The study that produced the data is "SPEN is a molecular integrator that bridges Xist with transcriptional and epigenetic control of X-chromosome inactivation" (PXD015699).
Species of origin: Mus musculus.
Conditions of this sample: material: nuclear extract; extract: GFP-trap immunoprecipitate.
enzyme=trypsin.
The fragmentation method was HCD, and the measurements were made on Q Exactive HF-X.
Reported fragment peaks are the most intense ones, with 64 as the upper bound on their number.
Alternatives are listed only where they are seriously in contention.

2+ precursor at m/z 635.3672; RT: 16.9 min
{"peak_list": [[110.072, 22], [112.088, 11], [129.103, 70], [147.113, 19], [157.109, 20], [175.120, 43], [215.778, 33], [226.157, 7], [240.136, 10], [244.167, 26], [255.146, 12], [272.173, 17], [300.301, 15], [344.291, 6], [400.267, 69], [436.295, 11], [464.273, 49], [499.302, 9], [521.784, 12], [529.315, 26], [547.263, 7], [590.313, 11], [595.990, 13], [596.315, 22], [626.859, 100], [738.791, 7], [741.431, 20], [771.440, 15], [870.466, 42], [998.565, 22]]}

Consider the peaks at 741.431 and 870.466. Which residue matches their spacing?
Subtraction gives 129.035, which matches the residue mass of glutamate (E) (129.043).

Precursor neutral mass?
The expression (m/z − 1.00728) × 2 evaluates to 1268.720 Da.

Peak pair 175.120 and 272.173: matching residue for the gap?
The separation is 97.053, consistent with proline (P) at residue mass 97.053.

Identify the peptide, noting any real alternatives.
VKDRIEEKPR (98%)

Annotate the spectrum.
175.120 y1 +R, 272.173 y2 +P, 400.267 y3 +K, 529.315 y4 +E, 771.440 y6 +IE, 464.273 y7^2 +R, 521.784 y8^2 +D, 499.302 b4, 741.431 b6 +IE, 870.466 b7 +E, 998.565 b8 +K, 157.109 y1-18, 255.146 y2-17, 626.859 p-17^2, 226.157 KP internal, 112.088 imm R-17

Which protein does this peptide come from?
Zinc finger CCCH domain-containing protein 13 (Zc3h13, E9Q784), residues 286 to 295.

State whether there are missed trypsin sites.
2 missed, following K2 and R4.